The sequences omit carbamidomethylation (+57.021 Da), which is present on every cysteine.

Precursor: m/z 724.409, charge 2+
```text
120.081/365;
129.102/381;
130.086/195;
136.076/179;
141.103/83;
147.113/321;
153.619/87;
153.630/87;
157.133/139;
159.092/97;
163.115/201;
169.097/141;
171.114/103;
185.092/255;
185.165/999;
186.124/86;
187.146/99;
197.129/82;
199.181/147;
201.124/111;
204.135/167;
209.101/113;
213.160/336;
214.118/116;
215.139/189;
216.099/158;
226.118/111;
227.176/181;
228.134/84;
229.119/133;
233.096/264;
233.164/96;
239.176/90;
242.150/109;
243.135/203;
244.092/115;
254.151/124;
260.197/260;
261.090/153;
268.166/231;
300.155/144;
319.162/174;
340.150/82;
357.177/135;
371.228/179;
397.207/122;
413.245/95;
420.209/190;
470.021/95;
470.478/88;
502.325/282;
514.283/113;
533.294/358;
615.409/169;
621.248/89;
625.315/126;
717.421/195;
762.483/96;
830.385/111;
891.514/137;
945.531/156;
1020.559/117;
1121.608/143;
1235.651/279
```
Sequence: IVNTEEFLLEIK (0.99)
Mods: none
Monoisotopic mass: 1446.7970 Da
Matched intensity: 39%
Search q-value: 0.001
Peaks accounted for: 147.113 (y_1) | 260.197 (y_2) | 502.325 (y_4) | 615.409 (y_5) | 762.483 (y_6) | 891.514 (y_7) | 1020.559 (y_8) | 1121.608 (y_9) | 1235.651 (y_10) | 213.160 (b_2) | 129.102 (y_1-H2O) | 130.086 (y_1-NH3) | 371.228 (y_3-H2O) | 185.165 (a_2) | 120.081 (Imm-F)

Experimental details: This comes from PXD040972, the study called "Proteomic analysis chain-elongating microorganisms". Experimental condition: organism: Clostridium kluyveri-dominated enrichment culture; material: cell pellet; medium: mineral medium. Digestion was done with trypsin. Fragmentation: HCD; instrument: Q Exactive.